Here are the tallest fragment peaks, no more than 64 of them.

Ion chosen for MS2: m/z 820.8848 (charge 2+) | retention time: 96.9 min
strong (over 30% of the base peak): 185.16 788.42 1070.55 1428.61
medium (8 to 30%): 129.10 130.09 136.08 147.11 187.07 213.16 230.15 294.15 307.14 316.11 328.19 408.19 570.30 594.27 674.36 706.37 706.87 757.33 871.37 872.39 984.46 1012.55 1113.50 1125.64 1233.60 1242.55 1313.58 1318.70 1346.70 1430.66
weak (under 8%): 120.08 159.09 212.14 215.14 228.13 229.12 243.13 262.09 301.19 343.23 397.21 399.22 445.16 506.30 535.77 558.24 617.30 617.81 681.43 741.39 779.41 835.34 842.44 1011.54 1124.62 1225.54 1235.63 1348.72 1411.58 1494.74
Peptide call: LVDAEELNYWTC[Carbamidomethyl]K, probability 99%
Molecular formula: C73H109N17O24S; Theoretical neutral mass: 1639.7552 Da; Precursor mass error: -0.1 ppm; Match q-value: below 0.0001; Protein match: Long-chain-fatty-acid--CoA ligase 6 (Acsl6, Q91WC3); Observed mass: 1639.755 Da
Fragment annotation: 185.16 is a2, 1428.61 is y11, 213.16 is b2, 328.19 is b3, 1113.50 is y8, 408.19 is y3, 147.11 is y1, 594.27 is y4, 871.37 is y6, 136.08 is Imm-Y, 129.10 is y1-H2O, 307.14 is y2, 1242.55 is y9, 984.46 is y7, 1313.58 is y10, 757.33 is y5, 316.11 is internal-DAE, 130.09 is y1-NH3, 399.22 is b4, 445.16 is internal-DAEE, 1411.58 is y11-NH3, 159.09 is Imm-W
Likely co-fragmented peptide: ELATVLSDQPGLLGPK, charge 2, m/z 819.46; its peaks: 243.13 is b2, 301.19 is y3, 681.43 is y7, 1011.54 is y10, 1124.62 is y11

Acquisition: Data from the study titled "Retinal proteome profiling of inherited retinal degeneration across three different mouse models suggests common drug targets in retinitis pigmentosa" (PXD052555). Source organism: Mus musculus. Sample details: material: retina; genotype: Pde6b rd10 homozygous; health: retinitis pigmentosa model; time: postnatal day 38; setting: dark rearing to postnatal day 28, then cyclic light rearing for 9 days; sex: male. Digestion was done with trypsin. MS instrument: Q Exactive | fragmentation: HCD.